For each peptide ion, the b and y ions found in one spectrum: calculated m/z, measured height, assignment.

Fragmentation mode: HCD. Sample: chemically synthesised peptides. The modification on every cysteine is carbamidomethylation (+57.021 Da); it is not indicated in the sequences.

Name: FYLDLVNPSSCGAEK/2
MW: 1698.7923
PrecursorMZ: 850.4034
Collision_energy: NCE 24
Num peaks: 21
147.113 2 y1+
276.155 2 y2+
311.139 33 b2+
404.214 4 y4+
424.223 9 b3+
539.250 25 b4+
564.245 5 y5+
651.277 5 y6+
652.334 20 b5+
695.338 9 y13++
738.309 5 y7+
751.403 22 b6+
776.869 2 y14++
835.361 93 y8+
865.445 14 b7+
949.404 100 y9+
1048.473 50 y10+
1161.557 16 y11+
1276.584 28 y12+
1389.668 19 y13+
1424.651 1 b13+

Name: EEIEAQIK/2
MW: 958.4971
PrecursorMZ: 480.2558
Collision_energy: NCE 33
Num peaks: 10
147.113 23 y1+
259.092 21 b2+
260.197 25 y2+
351.213 10 y6++
372.177 2 b3+
388.255 11 y3+
459.293 70 y4+
588.335 100 y5+
701.419 46 y6+
830.462 5 y7+

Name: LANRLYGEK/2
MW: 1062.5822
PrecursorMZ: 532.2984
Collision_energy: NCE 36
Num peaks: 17
147.113 91 y1+
185.128 18 b2+
276.155 15 y2+
333.177 40 y3+
440.238 6 y7++
455.272 57 b4+
459.246 2 b8++
475.756 36 y8++
496.240 21 y4+
568.357 30 b5+
609.324 11 y5+
731.420 39 b6+
765.425 6 y6+
788.441 73 b7+
879.468 50 y7+
917.484 100 b8+
950.505 73 y8+

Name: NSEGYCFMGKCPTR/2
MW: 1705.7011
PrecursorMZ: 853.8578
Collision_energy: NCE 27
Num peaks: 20
175.119 13 y1+
202.082 26 b2+
331.125 11 b3+
373.219 59 y3+
388.146 12 b4+
533.250 58 y4+
551.210 8 b5+
578.757 22 y9++
660.288 35 y10++
661.345 8 y5+
688.799 100 y11++
718.366 73 y6+
753.320 70 y12++
796.836 36 y13++
849.407 49 y7+
996.475 55 y8+
1156.506 88 y9+
1319.569 12 y10+
1334.496 24 b11+
1376.591 38 y11+